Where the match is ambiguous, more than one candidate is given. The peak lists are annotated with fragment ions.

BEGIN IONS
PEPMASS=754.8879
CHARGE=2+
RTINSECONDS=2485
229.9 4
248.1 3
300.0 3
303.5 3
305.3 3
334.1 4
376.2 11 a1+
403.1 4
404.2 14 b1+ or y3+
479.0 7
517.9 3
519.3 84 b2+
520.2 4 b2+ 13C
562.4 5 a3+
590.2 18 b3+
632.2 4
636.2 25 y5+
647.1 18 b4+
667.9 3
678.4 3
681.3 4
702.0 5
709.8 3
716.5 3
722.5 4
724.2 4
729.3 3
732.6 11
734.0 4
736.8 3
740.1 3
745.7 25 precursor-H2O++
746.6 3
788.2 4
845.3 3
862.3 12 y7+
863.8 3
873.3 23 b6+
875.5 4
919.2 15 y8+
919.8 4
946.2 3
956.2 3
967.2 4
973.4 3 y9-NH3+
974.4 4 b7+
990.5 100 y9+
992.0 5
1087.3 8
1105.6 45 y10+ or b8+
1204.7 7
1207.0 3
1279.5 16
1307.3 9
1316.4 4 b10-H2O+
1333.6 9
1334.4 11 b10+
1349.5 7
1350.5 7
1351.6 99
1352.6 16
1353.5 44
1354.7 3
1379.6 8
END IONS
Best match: [TMTpro]-VDAGPETMTQR
Probability correct: 0.99
Next best: none found
Mods: a TMTpro tag on the N-terminus
Formula: C56[13C]7H106N16[15N]2O22S
Mass error: -0.9 ppm
Matched intensity: 54%
Protein: Adenylate kinase isoenzyme 1 (AK1, P00568)
Position in protein: 118-128
Precursor neutral mass: 1507.761 Da
Cleavage: one end was not made by the enzyme
Order not fixed by the main ion series: V1-D2, P5-E6, M8-Q10

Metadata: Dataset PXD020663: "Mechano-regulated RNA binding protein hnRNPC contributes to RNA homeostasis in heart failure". Sample source (organism): Homo sapiens. enzyme=trypsin. Data were collected with CID fragmentation on Orbitrap Fusion Lumos. Expect fragment mass errors of up to 0.5 m/z.